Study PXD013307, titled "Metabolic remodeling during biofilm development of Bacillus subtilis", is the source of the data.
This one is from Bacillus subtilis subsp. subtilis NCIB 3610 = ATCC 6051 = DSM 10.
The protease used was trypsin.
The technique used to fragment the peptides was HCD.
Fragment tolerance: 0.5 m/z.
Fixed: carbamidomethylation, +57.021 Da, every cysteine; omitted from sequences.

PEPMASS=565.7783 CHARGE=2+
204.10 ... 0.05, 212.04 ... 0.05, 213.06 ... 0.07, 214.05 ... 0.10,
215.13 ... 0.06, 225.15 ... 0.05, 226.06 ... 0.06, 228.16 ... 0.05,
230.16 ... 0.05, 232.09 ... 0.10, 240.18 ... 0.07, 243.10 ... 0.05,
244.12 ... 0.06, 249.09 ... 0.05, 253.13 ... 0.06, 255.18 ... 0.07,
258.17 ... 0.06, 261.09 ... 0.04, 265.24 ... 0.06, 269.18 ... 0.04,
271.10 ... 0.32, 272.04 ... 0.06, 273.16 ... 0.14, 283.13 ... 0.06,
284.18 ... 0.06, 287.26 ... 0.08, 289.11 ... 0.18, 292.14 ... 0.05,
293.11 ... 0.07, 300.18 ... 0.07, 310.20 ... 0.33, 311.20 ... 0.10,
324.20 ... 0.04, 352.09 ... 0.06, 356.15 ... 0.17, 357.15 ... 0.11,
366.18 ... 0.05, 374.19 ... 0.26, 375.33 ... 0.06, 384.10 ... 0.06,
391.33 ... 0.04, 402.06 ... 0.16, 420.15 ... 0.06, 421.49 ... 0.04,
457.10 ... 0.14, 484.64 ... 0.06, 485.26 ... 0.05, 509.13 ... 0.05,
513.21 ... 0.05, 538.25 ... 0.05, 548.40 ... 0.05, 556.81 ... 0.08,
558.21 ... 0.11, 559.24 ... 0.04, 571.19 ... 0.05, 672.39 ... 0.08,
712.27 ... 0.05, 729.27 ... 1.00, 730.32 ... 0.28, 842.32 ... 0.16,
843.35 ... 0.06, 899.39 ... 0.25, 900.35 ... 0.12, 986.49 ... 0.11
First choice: SGSGIGNTFYK
Confidence in the match: high, 99%
Mods: none
Elemental formula: C50H75N13O17
Calculated monoisotopic mass: 1129.5404 Da
Intensity explained: 66%
Cleavages seen: 8 of 10
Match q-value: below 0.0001
From protein: PTS system fructose-specific EIIABC component (fruA, P71012)
Protein positions: 293-303
Taxon: Bacillus subtilis
Measured neutral mass: 1129.542 Da
Residues the ladder does not order: S1-G2, Y10-K11
Identified fragments: 310.20 y2 +YK, 457.10 y3 +F, 558.21 y4 +T, 672.39 y5 +N, 729.27 y6 +G, 842.32 y7 +I, 899.39 y8 +G, 986.49 y9 +S, 232.09 b3 +SGS, 289.11 b4 +G, 402.06 b5 +I, 292.14 y2-H2O, 293.11 y2-NH3, 712.27 y6-NH3, 356.15 y6-H2O++, 214.05 b3-H2O, 271.10 b4-H2O, 384.10 b5-H2O, 204.10 a3, 261.09 a4, 374.19 a5, 556.81 prec-H2O++, 559.24 y4 isotope, 730.32 y6 isotope, 843.35 y7 isotope, 900.35 y8 isotope